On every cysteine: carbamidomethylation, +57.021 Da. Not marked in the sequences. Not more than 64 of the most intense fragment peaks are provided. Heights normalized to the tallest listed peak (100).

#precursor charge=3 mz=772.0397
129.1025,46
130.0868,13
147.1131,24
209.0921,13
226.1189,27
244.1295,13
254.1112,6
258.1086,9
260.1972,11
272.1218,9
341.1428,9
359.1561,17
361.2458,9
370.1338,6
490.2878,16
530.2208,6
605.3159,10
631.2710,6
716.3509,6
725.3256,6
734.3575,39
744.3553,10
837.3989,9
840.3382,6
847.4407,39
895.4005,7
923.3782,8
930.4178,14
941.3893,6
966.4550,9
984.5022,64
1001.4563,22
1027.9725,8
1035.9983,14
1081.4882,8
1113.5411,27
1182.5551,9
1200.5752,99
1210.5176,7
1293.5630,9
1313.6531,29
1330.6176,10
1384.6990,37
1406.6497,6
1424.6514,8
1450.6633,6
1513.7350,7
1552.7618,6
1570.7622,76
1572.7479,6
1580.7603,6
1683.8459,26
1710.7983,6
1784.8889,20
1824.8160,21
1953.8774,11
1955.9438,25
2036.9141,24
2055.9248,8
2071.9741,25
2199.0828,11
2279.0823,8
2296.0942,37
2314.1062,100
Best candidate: DKDGNTLGEAISEHLEDETIK
Probability: 99%
Alternatives: n/a
PTMs: none
Molecular formula: C96H156N26O40
Calculated monoisotopic mass: 2313.0972 Da
Error: +0.0 ppm
Bond coverage: 19 of 20
Protein match: Protein penguin (LOC113492123, A0A7E5VAD4)
Stretches of unproven order: G4-N5
Annotated peaks: 147.11 -> y_1+ +K | 260.20 -> y_2+ +I | 361.25 -> y_3+ +T | 490.29 -> y_4+ +E | 605.32 -> y_5+ +D | 734.36 -> y_6+ +E | 847.44 -> y_7+ +L | 984.50 -> y_8+ +H | 1113.54 -> y_9+ +E | 1200.58 -> y_10+ +S | 1313.65 -> y_11+ +I | 1384.70 -> y_12+ +A | 1513.74 -> y_13+ +E | 1570.76 -> y_14+ +G | 1683.85 -> y_15+ +L | 1784.89 -> y_16+ +T | 1955.94 -> y_18+ +GN | 1036.00 -> y_19++ +D | 2199.08 -> y_20+ +K | 244.13 -> b_2+ +DK | 359.16 -> b_3+ +D | 530.22 -> b_5+ +GN | 631.27 -> b_6+ +T | 744.36 -> b_7+ +L | 930.42 -> b_9+ +GE | 1001.46 -> b_10+ +A | 1330.62 -> b_13+ +ISE | 1580.76 -> b_15+ +HL | 1824.82 -> b_17+ +ED | 1953.88 -> b_18+ +E | 1027.97 -> b_19++ +T | 129.10 -> y_1-H2O+ | 130.09 -> y_1-NH3+ | 716.35 -> y_6-H2O+ | 1182.56 -> y_10-H2O+ | 1552.76 -> y_14-H2O+ | 226.12 -> b_2-H2O+ | 341.14 -> b_3-H2O+ | 2036.91 -> b_19-H2O+ | 2314.11 -> p+ | 258.11 -> int GEA

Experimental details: Species listed for the study: Spodoptera frugiperda and Trichoplusia ni. Sample conditions: strain: High Five; material: cells; extract: tryptic peptides, high pH reversed-phase prefractionated; method: MaxQuant Andromeda peak list, HCD FTMS. Cleavage enzyme: trypsin. Charge deconvolution was applied to those fragments whose charge was readable.